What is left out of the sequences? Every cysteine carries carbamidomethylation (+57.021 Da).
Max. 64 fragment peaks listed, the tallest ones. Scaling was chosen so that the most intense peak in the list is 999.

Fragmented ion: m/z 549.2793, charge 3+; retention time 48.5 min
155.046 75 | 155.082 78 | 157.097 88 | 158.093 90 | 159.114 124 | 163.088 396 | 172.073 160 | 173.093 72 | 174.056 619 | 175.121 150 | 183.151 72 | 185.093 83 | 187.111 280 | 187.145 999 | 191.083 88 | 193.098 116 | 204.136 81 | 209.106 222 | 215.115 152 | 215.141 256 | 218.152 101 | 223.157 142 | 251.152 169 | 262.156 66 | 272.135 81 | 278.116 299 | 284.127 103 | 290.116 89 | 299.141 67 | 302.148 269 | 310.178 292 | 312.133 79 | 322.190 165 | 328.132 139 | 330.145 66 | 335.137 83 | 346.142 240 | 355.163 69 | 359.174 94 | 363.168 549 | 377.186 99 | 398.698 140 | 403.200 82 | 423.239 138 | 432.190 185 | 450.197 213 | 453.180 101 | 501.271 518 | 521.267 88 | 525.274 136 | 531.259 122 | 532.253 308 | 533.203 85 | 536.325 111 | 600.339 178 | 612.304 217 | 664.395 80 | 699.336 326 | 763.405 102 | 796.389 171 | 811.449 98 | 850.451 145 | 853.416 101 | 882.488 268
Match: no reliable match

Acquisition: In terms of species, the sample is from Bombyx mori. Recorded for this sample: material: whole animal; time: egg, freshly laid (white); stage: egg. The proteins had been digested by trypsin. The spectra come from Orbitrap Exploris 480, and fragmentation was by HCD.